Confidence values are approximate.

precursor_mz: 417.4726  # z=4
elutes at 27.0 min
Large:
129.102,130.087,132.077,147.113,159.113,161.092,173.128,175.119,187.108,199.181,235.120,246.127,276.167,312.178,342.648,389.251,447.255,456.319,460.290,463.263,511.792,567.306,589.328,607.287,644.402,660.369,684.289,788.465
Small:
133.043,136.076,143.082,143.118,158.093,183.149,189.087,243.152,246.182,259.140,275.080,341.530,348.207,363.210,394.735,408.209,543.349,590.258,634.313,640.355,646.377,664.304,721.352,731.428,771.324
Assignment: NC[Carbamidomethyl]LKEPHKAEALTR
Est. probability: 0.99
Runners-up: none close
Modified residues: carbamidomethylation on C2
Formula: C70H119N23O22S
Calculated monoisotopic mass: 1665.8621 Da
Precursor mass error: -0.5 ppm
Backbone bonds with an ion: 11 of 13
Order not fixed by the main ion series: N1-C2, K4-E5
Peak annotations:
m/z 175.119: y1
m/z 276.167: y2
m/z 389.251: y3
m/z 460.290: y4
m/z 589.328: y5
m/z 660.369: y6
m/z 788.465: y7
m/z 394.735: y7++
m/z 463.263: y8++
m/z 511.792: y9++
m/z 341.530: y9+++
m/z 640.355: y11++
m/z 275.080: b2
m/z 158.093: y1-NH3
m/z 259.140: y2-NH3
m/z 567.306: y10-H2O++
m/z 133.043: imm C(cam)

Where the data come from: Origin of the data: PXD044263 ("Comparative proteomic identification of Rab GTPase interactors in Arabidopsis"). Material from Arabidopsis thaliana was analysed. Recorded for this sample: strain: Col-0; material: roots; treatment: naphthyl acetic acid; dose: 5 µM; time: 3 days after treatment (17 days growth); medium: 0.3x Murashige and Skoog, 1% sucrose, liquid; extract: anti-GFP co-immunoprecipitation of crosslinked microsomes. Digestion protease: trypsin. Instrument: Q Exactive.